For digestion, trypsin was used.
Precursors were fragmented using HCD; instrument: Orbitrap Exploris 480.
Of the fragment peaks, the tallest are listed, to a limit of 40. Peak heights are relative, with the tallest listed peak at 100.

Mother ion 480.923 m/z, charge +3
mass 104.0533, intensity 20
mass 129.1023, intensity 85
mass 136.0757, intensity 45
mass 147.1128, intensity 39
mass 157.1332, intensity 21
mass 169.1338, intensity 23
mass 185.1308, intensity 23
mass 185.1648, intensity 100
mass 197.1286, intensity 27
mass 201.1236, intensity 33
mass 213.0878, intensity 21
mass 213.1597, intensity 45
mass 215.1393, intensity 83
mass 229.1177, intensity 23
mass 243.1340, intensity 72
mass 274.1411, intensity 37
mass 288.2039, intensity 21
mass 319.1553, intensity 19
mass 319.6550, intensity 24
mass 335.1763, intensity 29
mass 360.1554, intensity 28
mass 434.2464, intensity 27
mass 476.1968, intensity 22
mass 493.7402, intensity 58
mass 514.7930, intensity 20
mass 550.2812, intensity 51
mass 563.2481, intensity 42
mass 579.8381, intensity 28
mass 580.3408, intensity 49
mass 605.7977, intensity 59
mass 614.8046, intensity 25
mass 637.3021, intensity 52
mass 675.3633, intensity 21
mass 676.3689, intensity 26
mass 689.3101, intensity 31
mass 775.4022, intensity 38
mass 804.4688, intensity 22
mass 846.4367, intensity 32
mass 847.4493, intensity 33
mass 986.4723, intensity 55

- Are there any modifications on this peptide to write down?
  No.

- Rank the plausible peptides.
  VLELSDNHVVGMK
Estimated confidence: very high
Competing matches: nothing close

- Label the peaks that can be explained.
  imm(M)	104.0533
y1-H2O	129.1023
y1	147.1128
a2	185.1648
b2	213.1597
y3	335.1763
y4	434.2464
y9^2+	493.7402
y10^2+	550.2812
y11-H2O^2+	605.7977
y11^2+	614.8046
y9	986.4723

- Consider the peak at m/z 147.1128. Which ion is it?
  m/z 147.1128 is identified as y1, representing the last residue (K), charge 1+.

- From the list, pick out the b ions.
  b2.

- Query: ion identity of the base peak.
  m/z 185.1648 = a2; the first 2 residues (VL), charge 1+, minus CO.